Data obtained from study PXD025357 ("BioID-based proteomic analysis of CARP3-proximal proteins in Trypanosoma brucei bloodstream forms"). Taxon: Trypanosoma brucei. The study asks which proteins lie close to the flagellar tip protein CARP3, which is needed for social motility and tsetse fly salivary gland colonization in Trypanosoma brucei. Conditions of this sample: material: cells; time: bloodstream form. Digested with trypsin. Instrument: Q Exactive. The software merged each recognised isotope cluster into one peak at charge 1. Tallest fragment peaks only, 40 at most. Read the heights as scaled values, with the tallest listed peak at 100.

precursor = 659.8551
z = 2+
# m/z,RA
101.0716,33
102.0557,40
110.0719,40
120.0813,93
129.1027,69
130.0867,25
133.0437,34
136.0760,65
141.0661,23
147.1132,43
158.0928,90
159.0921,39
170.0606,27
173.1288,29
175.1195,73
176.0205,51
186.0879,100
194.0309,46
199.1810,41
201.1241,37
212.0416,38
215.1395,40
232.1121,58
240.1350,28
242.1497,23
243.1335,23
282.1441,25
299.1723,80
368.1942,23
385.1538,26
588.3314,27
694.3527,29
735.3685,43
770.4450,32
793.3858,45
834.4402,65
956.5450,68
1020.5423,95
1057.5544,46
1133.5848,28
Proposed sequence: NALSVVM[Oxidation]EALQK
Match confidence: confident, 99%
PTMs: oxidation on M7 | Mass error: -0.4 ppm | Share of listed intensity explained: 47% | Backbone bonds with an ion: 6 of 11 | Taxon: Trypanosoma brucei | Residues whose order the peaks leave open: N1-A2, S4-V5, E8-Q11
Matched peaks: 147.1132 y1 | 588.3314 y5 | 735.3685 y6 | 368.1942 y6 2+ | 834.4402 y7 | 1020.5423 y9 | 186.0879 b2 | 299.1723 b3 | 129.1027 y1-H2O | 130.0867 y1-NH3 | 770.4450 y7-CH4SO | 956.5450 y9-CH4SO | 282.1441 b3-NH3 | 158.0928 a2 | 101.0716 imm. Q | 102.0557 imm. E